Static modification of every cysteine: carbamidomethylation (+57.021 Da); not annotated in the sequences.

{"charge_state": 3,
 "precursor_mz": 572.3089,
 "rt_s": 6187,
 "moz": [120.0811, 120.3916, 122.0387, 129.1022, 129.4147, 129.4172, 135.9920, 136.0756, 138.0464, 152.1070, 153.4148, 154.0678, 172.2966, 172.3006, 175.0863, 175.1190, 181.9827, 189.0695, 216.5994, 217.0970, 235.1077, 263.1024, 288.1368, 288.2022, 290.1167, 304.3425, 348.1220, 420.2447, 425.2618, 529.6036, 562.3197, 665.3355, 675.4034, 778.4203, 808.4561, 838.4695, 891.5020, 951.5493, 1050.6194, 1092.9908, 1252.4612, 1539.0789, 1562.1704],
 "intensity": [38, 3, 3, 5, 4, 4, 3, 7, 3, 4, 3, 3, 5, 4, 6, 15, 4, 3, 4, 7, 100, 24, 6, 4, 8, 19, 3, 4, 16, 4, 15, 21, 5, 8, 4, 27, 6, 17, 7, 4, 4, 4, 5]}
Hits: {"DFLTGMVLYLHHLR": "secure"}
Modifications: none
Precursor error: +1.4 ppm
Share of listed intensity explained: 66%
Bond coverage: 9 of 13
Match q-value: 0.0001
Residues whose order the peaks leave open: D1-F2, L3-M6
Fragment ions: a(2) 235.1077 | imm F 120.0811 | y(6) 838.4695 | b(2) 263.1024 | y(7) 951.5493 | y(3) 425.2618 | y(4) 562.3197 | y(1) 175.1190 | int. TGM 290.1167 | y(8) 1050.6194 | imm Y 136.0756 | int. GMV 288.1368 | y(5) 675.4034 | y(2) 288.2022 | int. GM 189.0695

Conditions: Proteins were digested with trypsin. Note that the instrument was Q Exactive.